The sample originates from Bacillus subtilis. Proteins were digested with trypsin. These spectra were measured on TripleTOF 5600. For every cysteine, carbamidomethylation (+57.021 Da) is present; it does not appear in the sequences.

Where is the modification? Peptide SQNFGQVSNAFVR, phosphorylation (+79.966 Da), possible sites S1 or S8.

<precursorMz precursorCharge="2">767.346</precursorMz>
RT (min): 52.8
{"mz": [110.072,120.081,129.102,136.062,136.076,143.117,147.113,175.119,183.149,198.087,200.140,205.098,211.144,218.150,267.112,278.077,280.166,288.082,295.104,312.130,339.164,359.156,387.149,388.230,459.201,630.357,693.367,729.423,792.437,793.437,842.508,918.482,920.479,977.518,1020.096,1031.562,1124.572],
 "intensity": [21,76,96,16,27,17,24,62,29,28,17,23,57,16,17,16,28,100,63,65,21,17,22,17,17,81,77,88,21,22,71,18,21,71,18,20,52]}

The modification is located at S1, i.e. S[+79.9663]QNFGQVSNAFVR. Supporting ion data: y6 at 693.367, y7 at 792.437 and y9 at 977.518. Fit: S1, not S8.

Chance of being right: 99%
Ion assignments:
120.08: immonium F
175.12: y1
198.09: b2-H3PO4
312.13: b3-H3PO4
459.20: b4-H3PO4
693.37: y6
792.44: y7
977.52: y9